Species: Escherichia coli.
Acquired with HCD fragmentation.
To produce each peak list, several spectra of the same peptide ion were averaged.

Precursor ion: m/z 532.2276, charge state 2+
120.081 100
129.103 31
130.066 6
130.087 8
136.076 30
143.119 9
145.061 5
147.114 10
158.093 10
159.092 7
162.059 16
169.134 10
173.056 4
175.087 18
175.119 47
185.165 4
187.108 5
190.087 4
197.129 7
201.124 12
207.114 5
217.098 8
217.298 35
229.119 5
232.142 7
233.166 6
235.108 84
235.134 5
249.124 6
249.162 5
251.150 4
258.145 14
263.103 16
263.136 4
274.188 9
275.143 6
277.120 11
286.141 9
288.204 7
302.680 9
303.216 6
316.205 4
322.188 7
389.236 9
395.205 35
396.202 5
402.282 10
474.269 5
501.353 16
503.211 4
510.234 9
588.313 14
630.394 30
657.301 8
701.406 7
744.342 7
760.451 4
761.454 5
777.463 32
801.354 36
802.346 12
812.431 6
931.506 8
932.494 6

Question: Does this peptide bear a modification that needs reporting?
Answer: No modification to report.

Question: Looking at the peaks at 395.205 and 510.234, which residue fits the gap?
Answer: The two peaks differ by 115.029; this matches aspartate (D), residue mass 115.027.

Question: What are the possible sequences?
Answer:
1. DFGSFDYGR | 99%

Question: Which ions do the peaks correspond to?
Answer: 120.081 = imm. F, 136.076 = imm. Y, 145.061 = int GS, 158.093 = y1-NH3, 175.119 = y1, 232.142 = y2, 235.108 = a2, 263.103 = b2, 395.205 = y3, 396.202 = y3 13C, 510.234 = y4, 657.301 = y5, 801.354 = y7, 802.346 = y7 13C

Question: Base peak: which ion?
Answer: The ion observed at m/z 120.081 is imm. F. It represents the immonium ion of phenylalanine.

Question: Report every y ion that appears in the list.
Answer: y1, y2, y3, y4, y5 and y7.